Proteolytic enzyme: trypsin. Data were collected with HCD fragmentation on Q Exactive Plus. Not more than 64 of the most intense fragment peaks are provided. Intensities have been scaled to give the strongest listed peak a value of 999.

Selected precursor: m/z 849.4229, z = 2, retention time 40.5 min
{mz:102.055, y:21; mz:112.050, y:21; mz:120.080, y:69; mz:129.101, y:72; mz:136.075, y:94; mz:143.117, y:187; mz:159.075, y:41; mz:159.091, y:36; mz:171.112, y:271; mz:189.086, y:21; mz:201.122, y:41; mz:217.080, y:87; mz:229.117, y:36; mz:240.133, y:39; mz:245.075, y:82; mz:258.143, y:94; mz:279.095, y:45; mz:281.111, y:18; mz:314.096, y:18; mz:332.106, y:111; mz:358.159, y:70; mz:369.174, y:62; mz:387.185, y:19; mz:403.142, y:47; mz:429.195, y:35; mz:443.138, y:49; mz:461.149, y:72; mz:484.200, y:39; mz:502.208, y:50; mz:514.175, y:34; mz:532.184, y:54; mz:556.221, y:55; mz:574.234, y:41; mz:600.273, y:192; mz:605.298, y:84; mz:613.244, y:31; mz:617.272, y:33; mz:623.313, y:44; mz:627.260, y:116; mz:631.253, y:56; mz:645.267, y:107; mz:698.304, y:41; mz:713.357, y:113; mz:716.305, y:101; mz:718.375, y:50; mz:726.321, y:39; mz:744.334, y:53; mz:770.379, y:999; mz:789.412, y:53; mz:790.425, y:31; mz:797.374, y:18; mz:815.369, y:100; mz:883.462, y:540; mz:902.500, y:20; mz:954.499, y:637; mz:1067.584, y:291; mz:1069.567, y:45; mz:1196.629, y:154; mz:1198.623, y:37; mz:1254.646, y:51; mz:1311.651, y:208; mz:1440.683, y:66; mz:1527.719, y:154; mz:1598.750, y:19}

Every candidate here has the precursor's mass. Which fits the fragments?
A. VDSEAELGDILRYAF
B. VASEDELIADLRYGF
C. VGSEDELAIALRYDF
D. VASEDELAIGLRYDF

Option D.

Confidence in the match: confident, 99%
Matched peaks:
102.06 E immonium
120.08 F immonium
136.08 Y immonium
143.12 a2
159.08 int(AS)
171.11 b2
189.09 int(SE-CO)
217.08 int(SE)
240.13 b3-H2O
245.08 int(ED)
258.14 b3
279.10 int(YD)
281.11 y2
314.10 int(SED-H2O)
332.11 int(SED)
358.16 int(DEL)
369.17 b4-H2O
387.19 b4
403.14 int(ASED)
429.20 int(DELA)
461.15 int(SEDE)
484.20 b5-H2O
502.21 b5
600.27 y4
613.24 b6-H2O
631.25 b6
713.36 y5
726.32 b7-H2O
744.33 b7
770.38 y6
815.37 b8
883.46 y7
954.50 y8
1067.58 y9
1196.63 y10
1254.65 b12
1311.65 y11
1440.68 y12
1527.72 y13
1598.75 y14